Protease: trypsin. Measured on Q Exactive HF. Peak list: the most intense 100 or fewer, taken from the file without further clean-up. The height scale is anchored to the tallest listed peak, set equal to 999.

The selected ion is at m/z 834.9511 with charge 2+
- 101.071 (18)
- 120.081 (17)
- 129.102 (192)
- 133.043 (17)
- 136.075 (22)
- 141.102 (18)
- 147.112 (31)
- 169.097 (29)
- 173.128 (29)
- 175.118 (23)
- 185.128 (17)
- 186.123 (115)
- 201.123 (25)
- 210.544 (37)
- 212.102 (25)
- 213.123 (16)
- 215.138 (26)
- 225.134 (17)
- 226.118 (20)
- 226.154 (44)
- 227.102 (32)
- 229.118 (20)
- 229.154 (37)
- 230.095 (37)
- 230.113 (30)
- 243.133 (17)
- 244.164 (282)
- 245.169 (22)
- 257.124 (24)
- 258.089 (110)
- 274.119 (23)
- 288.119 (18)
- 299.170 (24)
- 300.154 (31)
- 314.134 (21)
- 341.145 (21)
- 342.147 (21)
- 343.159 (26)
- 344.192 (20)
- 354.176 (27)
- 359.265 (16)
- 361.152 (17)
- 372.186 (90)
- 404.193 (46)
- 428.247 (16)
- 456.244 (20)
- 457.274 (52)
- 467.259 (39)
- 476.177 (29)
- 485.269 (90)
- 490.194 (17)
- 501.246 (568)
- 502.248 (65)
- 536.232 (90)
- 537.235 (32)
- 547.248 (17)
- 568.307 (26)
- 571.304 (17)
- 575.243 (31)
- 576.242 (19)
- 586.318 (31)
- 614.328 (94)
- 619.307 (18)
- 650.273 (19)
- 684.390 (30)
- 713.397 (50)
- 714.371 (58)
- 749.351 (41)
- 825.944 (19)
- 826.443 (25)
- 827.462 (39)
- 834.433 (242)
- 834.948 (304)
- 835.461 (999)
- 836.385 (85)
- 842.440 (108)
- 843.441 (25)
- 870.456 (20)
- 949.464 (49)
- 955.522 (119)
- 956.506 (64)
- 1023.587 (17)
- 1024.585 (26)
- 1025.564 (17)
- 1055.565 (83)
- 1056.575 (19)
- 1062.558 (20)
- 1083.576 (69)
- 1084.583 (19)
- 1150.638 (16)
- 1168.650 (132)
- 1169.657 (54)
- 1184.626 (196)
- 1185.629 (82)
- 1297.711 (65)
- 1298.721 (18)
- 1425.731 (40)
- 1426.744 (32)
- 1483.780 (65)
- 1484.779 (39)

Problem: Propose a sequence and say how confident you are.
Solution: GKGEITQLEVIPC(cam)PK, 99%

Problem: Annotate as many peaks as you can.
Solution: [(101.07, "Q immonium"), (129.10, "y1-H2O"), (133.04, "C(cam) immonium"), (147.11, "y1"), (169.10, "b2-NH3"), (186.12, "b2"), (201.12, "internal EV-CO"), (212.10, "internal TQ-H2O"), (215.14, "internal IT"), (225.13, "b3-H2O"), (226.12, "b3-NH3"), (226.15, "y2-H2O"), (229.12, "internal EV"), (230.10, "internal PC(cam)-CO"), (230.11, "internal TQ"), (243.13, "internal EI"), (244.16, "y2"), (245.17, "y2 M+1"), (258.09, "internal PC(cam)"), (300.15, "internal GEI"), (344.19, "a4"), (354.18, "b4-H2O"), (372.19, "b4"), (404.19, "y3"), (428.25, "internal KGEI"), (457.27, "a5"), (467.26, "b5-H2O"), (485.27, "b5"), (501.25, "y4"), (502.25, "y4 M+1"), (568.31, "b6-H2O"), (586.32, "b6"), (614.33, "y5"), (713.40, "y6"), (714.37, "b7"), (825.94, "precursor-H2O++"), (826.44, "precursor-H2O++ M+1"), (827.46, "b8"), (834.95, "precursor++"), (842.44, "y7"), (843.44, "y7 M+1"), (955.52, "y8"), (956.51, "b9"), (1055.57, "b10"), (1056.58, "b10 M+1"), (1083.58, "y9"), (1084.58, "y9 M+1"), (1150.64, "b11-H2O"), (1168.65, "b11"), (1169.66, "b11 M+1"), (1184.63, "y10"), (1185.63, "y10 M+1"), (1297.71, "y11"), (1298.72, "y11 M+1"), (1425.73, "b13"), (1426.74, "b13 M+1"), (1483.78, "y13"), (1484.78, "y13 M+1")]

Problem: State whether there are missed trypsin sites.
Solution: 1 skipped, after K2.

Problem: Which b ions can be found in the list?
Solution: b2, b4, b5, b6, b7, b8, b9, b10, b11 and b13.

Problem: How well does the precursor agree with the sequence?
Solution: That is an error of -2.4 ppm, since the calculated m/z is 834.9531.